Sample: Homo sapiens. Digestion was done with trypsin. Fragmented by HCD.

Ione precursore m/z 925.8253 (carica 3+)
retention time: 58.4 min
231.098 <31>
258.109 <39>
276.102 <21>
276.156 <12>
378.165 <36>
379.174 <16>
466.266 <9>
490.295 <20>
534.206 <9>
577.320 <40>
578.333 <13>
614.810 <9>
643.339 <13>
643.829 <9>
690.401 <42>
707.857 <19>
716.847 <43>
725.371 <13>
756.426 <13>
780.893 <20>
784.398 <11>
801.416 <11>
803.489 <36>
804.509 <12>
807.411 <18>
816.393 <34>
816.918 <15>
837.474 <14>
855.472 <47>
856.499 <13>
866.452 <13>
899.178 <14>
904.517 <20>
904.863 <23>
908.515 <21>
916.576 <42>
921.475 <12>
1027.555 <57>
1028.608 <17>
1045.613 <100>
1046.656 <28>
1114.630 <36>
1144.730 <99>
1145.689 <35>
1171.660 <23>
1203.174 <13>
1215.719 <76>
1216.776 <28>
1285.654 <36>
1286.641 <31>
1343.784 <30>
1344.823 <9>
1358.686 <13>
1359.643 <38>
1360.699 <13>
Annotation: 258.11 b2, 276.10 internal-M[Oxidation]Q, 276.16 y2, 490.30 y4, 577.32 y5, 690.40 y6, 716.85 b13(2+), 803.49 y7, 816.39 b15(2+), 855.47 b7, 866.45 y16-NH3(2+), 916.58 y8, 1027.56 b9, 1045.61 y9, 1215.72 y11, 1285.65 b12, 1343.78 y12
Proposed peptide: EQIQRTVATSGNM[Oxidation]QAVELLLSTLEK (0.99)
Modified residues: oxidation on M13
Calculated mass: 2774.4484 Da
Cleavages seen: 14 of 24
Protein's organism: Homo sapiens
Neutral mass: 2774.454 Da
Residues whose order the peaks leave open: E1-Q2, I3-V7, A8-T9, S10-N12, T22-L23, E24-K25